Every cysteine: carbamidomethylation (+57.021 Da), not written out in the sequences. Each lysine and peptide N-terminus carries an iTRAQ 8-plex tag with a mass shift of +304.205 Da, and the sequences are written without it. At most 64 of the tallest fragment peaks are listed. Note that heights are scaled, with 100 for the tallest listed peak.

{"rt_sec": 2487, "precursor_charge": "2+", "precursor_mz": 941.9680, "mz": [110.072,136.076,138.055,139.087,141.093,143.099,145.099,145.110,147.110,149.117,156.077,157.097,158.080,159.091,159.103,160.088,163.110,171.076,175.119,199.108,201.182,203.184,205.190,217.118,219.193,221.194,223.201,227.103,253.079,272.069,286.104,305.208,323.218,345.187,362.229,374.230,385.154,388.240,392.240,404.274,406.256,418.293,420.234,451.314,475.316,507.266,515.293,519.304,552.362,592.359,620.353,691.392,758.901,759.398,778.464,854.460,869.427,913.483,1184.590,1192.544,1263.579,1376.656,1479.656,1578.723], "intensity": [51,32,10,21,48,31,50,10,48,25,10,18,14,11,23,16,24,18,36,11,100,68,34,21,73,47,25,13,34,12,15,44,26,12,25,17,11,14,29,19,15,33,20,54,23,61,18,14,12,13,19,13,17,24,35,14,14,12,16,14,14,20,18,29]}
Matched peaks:
175.119 → y1 +R
1192.544 → y10
1263.579 → y11 +A
1376.656 → y12 +I
392.240 → b1 +S
507.266 → b2 +D
620.353 → b3 +I
691.392 → b4 +A
592.359 → a3
Leading candidate: SDIAAECENFLGPR [medium, 70%]
Measured neutral mass: 1881.921 Da

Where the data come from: The sample originates from Penaeus vannamei. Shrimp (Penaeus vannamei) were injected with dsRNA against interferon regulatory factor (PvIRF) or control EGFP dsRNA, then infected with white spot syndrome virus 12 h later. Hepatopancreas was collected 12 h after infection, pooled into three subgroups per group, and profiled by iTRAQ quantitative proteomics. Sample details: material: hepatopancreas; treatment: white spot syndrome virus infection; time: 12 h post infection. Proteins were subjected to digestion with trypsin. Instrument = Q Exactive HF.